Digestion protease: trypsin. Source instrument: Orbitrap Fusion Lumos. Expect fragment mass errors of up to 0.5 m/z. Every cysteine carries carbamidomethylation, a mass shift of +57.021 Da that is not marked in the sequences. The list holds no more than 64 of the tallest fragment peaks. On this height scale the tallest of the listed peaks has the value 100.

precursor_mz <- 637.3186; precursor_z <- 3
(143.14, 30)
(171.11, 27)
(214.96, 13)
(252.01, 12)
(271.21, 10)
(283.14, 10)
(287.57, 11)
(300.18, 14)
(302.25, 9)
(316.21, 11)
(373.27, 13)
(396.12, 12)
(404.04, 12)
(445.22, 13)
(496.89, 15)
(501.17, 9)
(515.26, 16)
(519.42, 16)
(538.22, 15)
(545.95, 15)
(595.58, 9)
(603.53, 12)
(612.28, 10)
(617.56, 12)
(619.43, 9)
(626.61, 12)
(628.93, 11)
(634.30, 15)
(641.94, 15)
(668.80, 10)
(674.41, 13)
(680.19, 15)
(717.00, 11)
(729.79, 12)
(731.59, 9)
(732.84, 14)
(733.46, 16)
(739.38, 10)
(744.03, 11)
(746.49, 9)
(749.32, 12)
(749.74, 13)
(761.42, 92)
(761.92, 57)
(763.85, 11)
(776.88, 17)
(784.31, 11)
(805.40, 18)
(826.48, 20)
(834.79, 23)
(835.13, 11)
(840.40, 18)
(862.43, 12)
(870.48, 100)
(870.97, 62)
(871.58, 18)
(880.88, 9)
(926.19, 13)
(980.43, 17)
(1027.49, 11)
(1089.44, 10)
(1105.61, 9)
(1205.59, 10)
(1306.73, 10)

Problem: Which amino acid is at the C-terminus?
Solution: Residue: arginine (R).

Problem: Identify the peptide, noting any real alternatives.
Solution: AVAFGQNFRNPQYANGR
ID confidence: 99%
Other candidates: nothing close

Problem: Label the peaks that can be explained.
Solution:
143.14	a2
171.11	b2
538.22	y9^2
612.28	y10^2
668.80	y11^2
732.84	y12^2
761.42	y13^2
805.40	y7
834.79	y14^2
840.40	b15^2
870.48	y15^2
1105.61	b10

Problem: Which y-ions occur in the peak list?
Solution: y7, y9, y10, y11, y12, y13, y14 and y15.

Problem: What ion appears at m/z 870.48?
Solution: The peak at m/z 870.48 is y15^2: the last 15 residues (AFGQNFRNPQYANGR), charge 2+.

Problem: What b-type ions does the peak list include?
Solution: b2, b10 and b15.

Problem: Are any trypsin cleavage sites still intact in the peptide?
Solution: 1 altogether: after R9.